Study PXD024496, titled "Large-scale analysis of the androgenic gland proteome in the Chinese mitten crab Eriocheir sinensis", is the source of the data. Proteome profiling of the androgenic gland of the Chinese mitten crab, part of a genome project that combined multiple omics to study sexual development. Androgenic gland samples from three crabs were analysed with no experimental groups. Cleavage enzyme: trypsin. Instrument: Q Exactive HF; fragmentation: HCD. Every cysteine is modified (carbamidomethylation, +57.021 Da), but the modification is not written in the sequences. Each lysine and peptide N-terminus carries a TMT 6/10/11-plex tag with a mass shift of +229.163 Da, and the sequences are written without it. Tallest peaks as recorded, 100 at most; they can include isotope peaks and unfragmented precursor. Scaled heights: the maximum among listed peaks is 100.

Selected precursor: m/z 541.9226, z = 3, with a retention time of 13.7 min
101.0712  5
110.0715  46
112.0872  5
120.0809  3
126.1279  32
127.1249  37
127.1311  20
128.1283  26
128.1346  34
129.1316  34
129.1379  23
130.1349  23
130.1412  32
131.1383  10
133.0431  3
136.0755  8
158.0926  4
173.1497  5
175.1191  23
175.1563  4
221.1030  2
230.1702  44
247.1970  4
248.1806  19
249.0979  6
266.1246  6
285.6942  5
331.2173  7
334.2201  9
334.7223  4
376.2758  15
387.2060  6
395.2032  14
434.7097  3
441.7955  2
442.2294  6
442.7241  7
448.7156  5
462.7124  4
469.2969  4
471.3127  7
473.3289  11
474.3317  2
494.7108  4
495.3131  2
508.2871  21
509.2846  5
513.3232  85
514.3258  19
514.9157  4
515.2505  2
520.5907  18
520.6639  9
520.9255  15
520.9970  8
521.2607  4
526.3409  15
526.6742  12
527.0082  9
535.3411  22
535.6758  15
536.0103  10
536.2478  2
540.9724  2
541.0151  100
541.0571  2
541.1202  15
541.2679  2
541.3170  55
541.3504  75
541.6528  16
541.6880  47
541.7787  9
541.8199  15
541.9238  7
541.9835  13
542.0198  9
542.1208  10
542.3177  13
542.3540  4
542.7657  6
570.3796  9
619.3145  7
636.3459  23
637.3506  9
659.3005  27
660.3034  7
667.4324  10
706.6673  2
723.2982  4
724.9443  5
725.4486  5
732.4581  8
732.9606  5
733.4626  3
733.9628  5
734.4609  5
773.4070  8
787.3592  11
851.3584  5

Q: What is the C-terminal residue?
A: R (arginine).

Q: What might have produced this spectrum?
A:
  M[Oxidation]ACDQHQLGYR (very high, 99%)

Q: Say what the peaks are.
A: 101.0712 Q immonium, 110.0715 H immonium, 112.0872 R-NH3 immonium, 126.1279 reporter, 127.1249 reporter, 127.1311 reporter, 128.1283 reporter, 128.1346 reporter, 129.1316 reporter, 129.1379 reporter, 130.1349 reporter, 130.1412 reporter, 131.1383 reporter, 133.0431 C(cam) immonium, 136.0755 Y immonium, 158.0926 y1-NH3, 175.1191 y1, 230.1702 whole tag, 387.2060 y6^2, 395.2032 y3, 442.7241 y7-NH3^2, 494.7108 b6^2, 508.2871 y4, 520.5907 parent-CH4SO^3, 520.9255 parent-CH4SO^3 iso1, 521.2607 parent-CH4SO^3 iso2, 536.2478 parent-NH3^3, 541.9238 parent^3, 619.3145 y5-NH3, 636.3459 y5, 637.3506 y5 iso1, 659.3005 b4-CH4SO, 660.3034 b4-CH4SO iso1, 723.2982 b4, 773.4070 y6, 787.3592 b5-CH4SO, 851.3584 b5

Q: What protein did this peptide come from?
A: carnitine O-palmitoyltransferase (A0A385IUB7), residues 639 to 649.

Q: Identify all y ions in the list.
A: y1, y3, y4, y5 and y6.

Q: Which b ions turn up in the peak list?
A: b4, b5 and b6.

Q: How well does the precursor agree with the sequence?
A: Calculated m/z: 541.9238; error: -2.3 ppm.